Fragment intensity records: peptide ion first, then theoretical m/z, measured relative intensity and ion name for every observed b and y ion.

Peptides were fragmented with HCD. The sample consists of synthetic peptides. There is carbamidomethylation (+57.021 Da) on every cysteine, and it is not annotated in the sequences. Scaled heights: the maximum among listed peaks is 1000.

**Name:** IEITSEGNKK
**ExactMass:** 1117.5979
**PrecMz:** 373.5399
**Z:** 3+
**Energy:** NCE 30
1) mass 147.113 intensity 219 ann y1
2) mass 223.640 intensity 50 ann y4(2+)
3) mass 243.134 intensity 456 ann b2
4) mass 275.208 intensity 133 ann y2
5) mass 331.677 intensity 155 ann y6(2+)
6) mass 382.201 intensity 481 ann y7(2+)
7) mass 438.743 intensity 193 ann y8(2+)
8) mass 446.272 intensity 361 ann y4
9) mass 503.264 intensity 90 ann y9(2+)
10) mass 575.315 intensity 219 ann y5
11) mass 662.347 intensity 766 ann y6
12) mass 763.394 intensity 1000 ann y7
//

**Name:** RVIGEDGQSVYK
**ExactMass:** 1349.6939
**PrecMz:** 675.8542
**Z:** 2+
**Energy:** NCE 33
1) mass 147.113 intensity 576 ann y1
2) mass 256.177 intensity 73 ann b2
3) mass 310.176 intensity 1000 ann y2
4) mass 335.680 intensity 35 ann b6(2+)
5) mass 364.190 intensity 61 ann b7(2+)
6) mass 369.261 intensity 212 ann b3
7) mass 409.245 intensity 95 ann y3
8) mass 426.282 intensity 51 ann b4
9) mass 428.220 intensity 61 ann b8(2+)
10) mass 471.736 intensity 179 ann b9(2+)
11) mass 496.277 intensity 124 ann y4
12) mass 555.325 intensity 260 ann b5
13) mass 624.335 intensity 12 ann y5
14) mass 670.352 intensity 680 ann b6
15) mass 681.357 intensity 127 ann y6
16) mass 727.373 intensity 244 ann b7
17) mass 796.384 intensity 30 ann y7
18) mass 855.432 intensity 353 ann b8
19) mass 942.464 intensity 713 ann b9
20) mass 982.448 intensity 32 ann y9
21) mass 1041.532 intensity 542 ann b10
22) mass 1095.532 intensity 25 ann y10
23) mass 1194.600 intensity 12 ann y11
24) mass 1204.596 intensity 167 ann b11
//

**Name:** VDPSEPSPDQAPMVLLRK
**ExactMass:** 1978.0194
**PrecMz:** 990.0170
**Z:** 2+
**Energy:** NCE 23
1) mass 528.230 intensity 33 ann b5
2) mass 529.382 intensity 18 ann y4
3) mass 634.363 intensity 19 ann y11(2+)
4) mass 726.406 intensity 183 ann y13(2+)
5) mass 790.927 intensity 12 ann y14(2+)
6) mass 856.544 intensity 36 ann y7
7) mass 882.969 intensity 1000 ann y16(2+)
8) mass 916.964 intensity 14 ann b17(2+)
9) mass 924.395 intensity 25 ann b9
10) mass 927.581 intensity 13 ann y8
11) mass 940.483 intensity 21 ann y17(2+)
12) mass 1055.639 intensity 42 ann y9
13) mass 1123.490 intensity 15 ann b11
14) mass 1267.719 intensity 33 ann y11
15) mass 1354.751 intensity 11 ann y12
16) mass 1451.804 intensity 114 ann y13
//

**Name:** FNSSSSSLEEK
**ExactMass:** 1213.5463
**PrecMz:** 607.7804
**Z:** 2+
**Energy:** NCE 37
1) mass 147.113 intensity 281 ann y1
2) mass 262.119 intensity 1000 ann b2
3) mass 276.155 intensity 572 ann y2
4) mass 349.151 intensity 150 ann b3
5) mass 405.198 intensity 413 ann y3
6) mass 518.282 intensity 309 ann y4
7) mass 605.314 intensity 352 ann y5
8) mass 610.247 intensity 21 ann b6
9) mass 692.346 intensity 449 ann y6
10) mass 779.378 intensity 667 ann y7
11) mass 866.410 intensity 438 ann y8
12) mass 953.442 intensity 775 ann y9
13) mass 1067.485 intensity 181 ann y10
//

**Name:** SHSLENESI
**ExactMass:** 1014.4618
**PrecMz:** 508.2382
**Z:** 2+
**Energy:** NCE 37
1) mass 110.071 intensity 91 ann imm(H)
2) mass 132.102 intensity 873 ann y1
3) mass 219.134 intensity 586 ann y2
4) mass 225.098 intensity 1000 ann b2
5) mass 312.130 intensity 502 ann b3
6) mass 425.214 intensity 208 ann b4
7) mass 554.257 intensity 467 ann b5
8) mass 668.300 intensity 395 ann b6
9) mass 797.342 intensity 209 ann b7
//

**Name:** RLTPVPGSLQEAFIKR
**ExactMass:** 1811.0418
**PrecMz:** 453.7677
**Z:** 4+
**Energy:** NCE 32
1) mass 175.119 intensity 146 ann y1
2) mass 186.124 intensity 12 ann b3(2+)
3) mass 208.653 intensity 4 ann y3(2+)
4) mass 212.139 intensity 4 ann y5(3+)
5) mass 234.650 intensity 43 ann b4(2+)
6) mass 270.192 intensity 64 ann b2
7) mass 282.187 intensity 35 ann y4(2+)
8) mass 303.214 intensity 75 ann y2
9) mass 317.705 intensity 44 ann y5(2+)
10) mass 371.240 intensity 1000 ann b3
11) mass 382.227 intensity 5 ann y6(2+)
12) mass 415.903 intensity 235 ann y11(3+)
13) mass 416.298 intensity 97 ann y3
14) mass 446.256 intensity 29 ann y7(2+)
15) mass 468.293 intensity 34 ann b4
16) mass 502.798 intensity 42 ann y8(2+)
17) mass 546.314 intensity 68 ann y9(2+)
18) mass 563.366 intensity 148 ann y4
19) mass 567.361 intensity 334 ann b5
20) mass 574.825 intensity 175 ann y10(2+)
21) mass 623.351 intensity 529 ann y11(2+)
22) mass 634.404 intensity 173 ann y5
23) mass 763.446 intensity 185 ann y6
24) mass 808.468 intensity 3 ann b8
25) mass 891.505 intensity 164 ann y7
26) mass 1004.589 intensity 35 ann y8
27) mass 1091.621 intensity 34 ann y9
28) mass 1148.642 intensity 63 ann y10
//